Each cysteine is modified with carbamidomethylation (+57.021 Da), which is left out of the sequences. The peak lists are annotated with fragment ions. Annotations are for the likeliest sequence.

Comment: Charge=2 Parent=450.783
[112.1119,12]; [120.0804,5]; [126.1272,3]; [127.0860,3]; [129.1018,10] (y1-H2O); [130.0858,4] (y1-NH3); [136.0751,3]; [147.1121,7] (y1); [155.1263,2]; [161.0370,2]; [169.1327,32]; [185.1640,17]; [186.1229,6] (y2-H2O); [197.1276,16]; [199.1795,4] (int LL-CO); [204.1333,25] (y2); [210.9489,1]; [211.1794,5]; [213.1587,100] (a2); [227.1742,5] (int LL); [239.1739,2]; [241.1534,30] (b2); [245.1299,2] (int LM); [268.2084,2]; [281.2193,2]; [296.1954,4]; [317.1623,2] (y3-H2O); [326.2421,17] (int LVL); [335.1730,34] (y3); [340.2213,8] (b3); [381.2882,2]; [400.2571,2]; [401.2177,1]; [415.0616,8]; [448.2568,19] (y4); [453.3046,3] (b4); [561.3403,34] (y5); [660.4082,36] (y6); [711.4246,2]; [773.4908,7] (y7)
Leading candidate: (+26)-TLVLLMGK
Certainty: highly likely, 85%
Other possibilities: something unlisted [less likely, 15%]
Explained intensity: 74%
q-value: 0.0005
Protein: Profilin-1 (PFN1, P07737)
Species: Homo sapiens
Residues whose order the peaks leave open: none

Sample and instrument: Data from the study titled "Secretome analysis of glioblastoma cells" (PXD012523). This one is from Homo sapiens. The study asks which proteins glioblastoma cells secrete under hypoxia in a PERK-dependent way. Conditioned serum-free media from LN308 cells were collected after 72 h under hypoxia or normoxia, with or without the PERK inhibitor GSK2606414, and analysed by label-free shotgun proteomics. The sample: strain: LN308 glioblastoma cell line; material: conditioned medium (secretome); medium: serum-free DMEM; extract: ethanol-precipitated proteins, tryptic digest. Digestion enzyme: trypsin. The peptide ions were fragmented by HCD; the mass spectrometer was Q Exactive.